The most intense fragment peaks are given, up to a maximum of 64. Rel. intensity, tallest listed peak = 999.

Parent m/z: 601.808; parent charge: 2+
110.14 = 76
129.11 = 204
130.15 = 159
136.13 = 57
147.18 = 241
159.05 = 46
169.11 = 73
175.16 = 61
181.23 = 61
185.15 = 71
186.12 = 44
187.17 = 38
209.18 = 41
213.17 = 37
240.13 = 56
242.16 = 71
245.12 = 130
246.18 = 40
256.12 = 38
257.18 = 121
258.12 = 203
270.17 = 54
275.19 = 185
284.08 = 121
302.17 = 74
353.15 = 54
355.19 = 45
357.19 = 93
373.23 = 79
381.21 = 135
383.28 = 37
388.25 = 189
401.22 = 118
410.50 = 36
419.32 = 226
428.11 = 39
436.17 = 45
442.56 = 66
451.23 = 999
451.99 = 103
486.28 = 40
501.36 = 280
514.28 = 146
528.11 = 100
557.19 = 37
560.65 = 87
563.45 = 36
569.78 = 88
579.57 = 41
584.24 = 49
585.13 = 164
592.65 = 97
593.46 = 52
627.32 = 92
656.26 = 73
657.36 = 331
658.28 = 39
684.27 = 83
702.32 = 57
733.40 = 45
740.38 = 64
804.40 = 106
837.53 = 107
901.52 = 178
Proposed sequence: EGDPM[Oxidation]GVIIQK, 99%
Modified residues: oxidation on M5 | Chemical formula: C51H87N13O18S | Theoretical neutral mass: 1201.6013 Da | Intensity explained: 58%
Ions assigned:
| m/z | ion |
|---|---|
| 451.23 | y8++ |
| 657.36 | y6 |
| 501.36 | y4 |
| 147.18 | y1 |
| 129.11 | y1-H2O |
| 258.12 | y2-NH3 |
| 388.25 | y3 |
| 275.19 | y2 |
| 901.52 | y8 |
| 585.13 | b6-H2O |
| 381.21 | b4-H2O |
| 284.08 | b3-H2O |
| 257.18 | y2-H2O |
| 804.40 | y7 |
| 528.11 | b5-H2O |
| 592.65 | prec-H2O++ |
| 684.27 | b7-H2O |
| 302.17 | b3 |
| 169.11 | b2-H2O |
| 702.32 | b7 |
| 159.05 | a2 |
| 658.28 | y6 13C |

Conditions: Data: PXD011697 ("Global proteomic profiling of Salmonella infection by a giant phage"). organism=Salmonella phage SPN3US. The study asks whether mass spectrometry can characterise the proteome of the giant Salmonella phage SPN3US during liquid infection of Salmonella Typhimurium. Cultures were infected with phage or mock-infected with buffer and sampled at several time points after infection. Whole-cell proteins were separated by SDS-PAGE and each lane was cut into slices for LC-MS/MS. Experimental condition: material: cells; medium: M9CA medium with glucose. Protease for the digest: trypsin. The spectra were recorded on Orbitrap Fusion Lumos. MS2 resolution: low (0.5 m/z tolerance).